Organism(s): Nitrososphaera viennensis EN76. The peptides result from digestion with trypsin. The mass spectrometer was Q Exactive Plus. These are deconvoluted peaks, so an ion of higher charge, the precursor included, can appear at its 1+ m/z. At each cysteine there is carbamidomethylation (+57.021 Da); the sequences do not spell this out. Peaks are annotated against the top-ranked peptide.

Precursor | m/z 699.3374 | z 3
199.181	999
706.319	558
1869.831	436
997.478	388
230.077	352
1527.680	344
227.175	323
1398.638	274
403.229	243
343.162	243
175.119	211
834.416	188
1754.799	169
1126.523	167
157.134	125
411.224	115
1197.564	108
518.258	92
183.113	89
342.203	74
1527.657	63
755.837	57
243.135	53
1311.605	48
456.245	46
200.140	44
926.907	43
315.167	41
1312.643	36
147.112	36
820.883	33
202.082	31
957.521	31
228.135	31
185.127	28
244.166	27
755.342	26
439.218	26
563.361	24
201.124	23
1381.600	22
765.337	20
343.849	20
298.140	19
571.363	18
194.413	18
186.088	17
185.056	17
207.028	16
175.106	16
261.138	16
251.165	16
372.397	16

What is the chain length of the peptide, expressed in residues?
Peptide length = 18 residues.

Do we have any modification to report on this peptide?
No.

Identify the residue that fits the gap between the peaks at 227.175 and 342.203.
Difference 115.028, in line with aspartate (D) (residue mass 115.027).

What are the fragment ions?
175.119 is y1 | 403.229 is y3 | 518.258 is y4 | 706.319 is y6 | 834.416 is y7 | 997.478 is y8 | 1126.523 is y9 | 1197.564 is y10 | 1311.605 is y11 | 1398.638 is y12 | 1527.680 is y13 | 820.883 is y14++ | 1754.799 is y15 | 1869.831 is y16 | 227.175 is b2 | 342.203 is b3 | 456.245 is b4 | 1381.600 is y12-NH3 | 755.342 is y13-H2O++ | 926.907 is y16-NH3++ | 439.218 is b4-NH3 | 199.181 is a2 | 186.088 is internal-NA | 200.140 is internal-NL-CO | 202.082 is internal-SN | 228.135 is internal-NL | 230.077 is internal-DN | 243.135 is internal-LE | 343.162 is internal-LDN

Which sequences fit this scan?
LLDNLESNAEYKGMDLDR
Certainty: confident
Alternatives: nothing close